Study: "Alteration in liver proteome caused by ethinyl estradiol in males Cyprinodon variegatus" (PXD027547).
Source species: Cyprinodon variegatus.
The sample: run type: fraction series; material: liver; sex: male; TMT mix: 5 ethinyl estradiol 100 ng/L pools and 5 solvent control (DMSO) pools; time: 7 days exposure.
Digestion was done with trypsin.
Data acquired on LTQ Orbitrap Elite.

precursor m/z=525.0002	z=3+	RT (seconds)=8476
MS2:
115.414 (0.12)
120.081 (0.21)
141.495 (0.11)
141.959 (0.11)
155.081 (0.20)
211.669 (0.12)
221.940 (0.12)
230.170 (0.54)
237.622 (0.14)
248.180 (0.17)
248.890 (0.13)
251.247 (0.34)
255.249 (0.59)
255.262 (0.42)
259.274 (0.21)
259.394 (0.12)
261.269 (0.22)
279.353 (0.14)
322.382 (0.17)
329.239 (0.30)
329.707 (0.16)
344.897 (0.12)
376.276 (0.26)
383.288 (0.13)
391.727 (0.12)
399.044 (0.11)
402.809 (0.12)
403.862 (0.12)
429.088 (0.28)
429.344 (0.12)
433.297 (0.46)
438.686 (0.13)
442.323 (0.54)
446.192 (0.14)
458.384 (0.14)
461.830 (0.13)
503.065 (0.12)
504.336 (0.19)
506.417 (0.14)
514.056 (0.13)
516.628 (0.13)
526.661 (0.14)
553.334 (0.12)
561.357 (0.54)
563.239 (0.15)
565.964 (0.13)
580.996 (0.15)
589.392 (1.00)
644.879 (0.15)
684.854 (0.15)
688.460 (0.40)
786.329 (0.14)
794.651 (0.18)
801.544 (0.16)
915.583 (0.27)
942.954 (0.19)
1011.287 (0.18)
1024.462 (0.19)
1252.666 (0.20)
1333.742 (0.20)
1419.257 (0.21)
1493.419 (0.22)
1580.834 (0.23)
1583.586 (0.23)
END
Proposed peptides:
1. [+229.1629]-VIFVLGGPGAGK[+229.1629] (99%)
Error: -1.1 ppm
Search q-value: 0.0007
Source protein: Nucleoside-diphosphate kinase (A0A3Q2DU92)
Residues: 25-36
Organism: Cyprinodon variegatus
Observed mass: 1571.979 Da
Order not fixed by the main ion series: none
Assigned peaks:
y1 376.276
y2 433.297
y3 504.336
y4 561.357
y5 2+ 329.707
b1 329.239
b2 442.323
b3 589.392
b4 688.460
b5 801.544
b7 915.583
imm. F 120.081
whole tag 230.170